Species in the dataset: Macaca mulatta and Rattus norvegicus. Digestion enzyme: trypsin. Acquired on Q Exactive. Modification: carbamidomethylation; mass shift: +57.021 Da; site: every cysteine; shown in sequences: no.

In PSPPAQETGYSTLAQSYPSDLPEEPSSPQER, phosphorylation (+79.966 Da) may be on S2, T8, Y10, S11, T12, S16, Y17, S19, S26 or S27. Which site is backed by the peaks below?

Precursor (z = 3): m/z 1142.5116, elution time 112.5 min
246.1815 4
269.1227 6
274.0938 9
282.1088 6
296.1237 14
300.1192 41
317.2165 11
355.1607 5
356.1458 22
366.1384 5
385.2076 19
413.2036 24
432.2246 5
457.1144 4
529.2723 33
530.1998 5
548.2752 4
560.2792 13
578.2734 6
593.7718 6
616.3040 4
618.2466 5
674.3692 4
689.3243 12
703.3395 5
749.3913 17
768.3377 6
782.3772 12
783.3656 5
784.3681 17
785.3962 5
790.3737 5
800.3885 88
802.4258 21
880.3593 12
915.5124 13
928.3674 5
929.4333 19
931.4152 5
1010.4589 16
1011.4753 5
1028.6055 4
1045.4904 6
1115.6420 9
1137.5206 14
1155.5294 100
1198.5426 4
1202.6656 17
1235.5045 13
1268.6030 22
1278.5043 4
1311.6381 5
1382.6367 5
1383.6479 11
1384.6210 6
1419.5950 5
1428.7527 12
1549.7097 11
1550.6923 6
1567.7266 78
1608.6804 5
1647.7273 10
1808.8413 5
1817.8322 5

The modified residue is S2: PS[Phospho]PPAQETGYSTLAQSYPSDLPEEPSSPQER. Putting the modification on S2 matches b5 at 530.1998 and y25²⁺ at 1384.6210; putting it on T8 does not. A fit to b5 at 530.1998 and y25²⁺ at 1384.6210 is obtained with S2 and not with Y10. With the modification on S2 there is a fit to b5 at 530.1998 and y25²⁺ at 1384.6210; with it on S11 there is not.

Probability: 0.98
Peak labels: 282.1088: internal-PSD-H2O, 300.1192: internal-PSD, 355.1607: internal-PQE, 356.1458: internal-PEE, 413.2036: internal-PSDL, 432.2246: y3, 529.2723: y4, 530.1998: b5, 560.2792: b6-H3PO4, 578.2734: y10²⁺, 616.3040: y5, 689.3243: b7-H3PO4, 703.3395: y6, 782.3772: y7-H2O, 783.3656: y7-NH3, 784.3681: y14²⁺, 790.3737: b8-H3PO4, 800.3885: y7, 929.4333: y8, 1010.4589: b10-H3PO4, 1137.5206: y10-H2O, 1155.5294: y10, 1198.5426: b12-H3PO4, 1268.6030: y11, 1278.5043: b12-H2O, 1311.6381: b13-H3PO4, 1382.6367: b14-H3PO4, 1383.6479: y12, 1384.6210: y25²⁺, 1549.7097: y14-H2O, 1550.6923: y14-NH3, 1567.7266: y14, 1608.6804: b15, 1817.8322: y16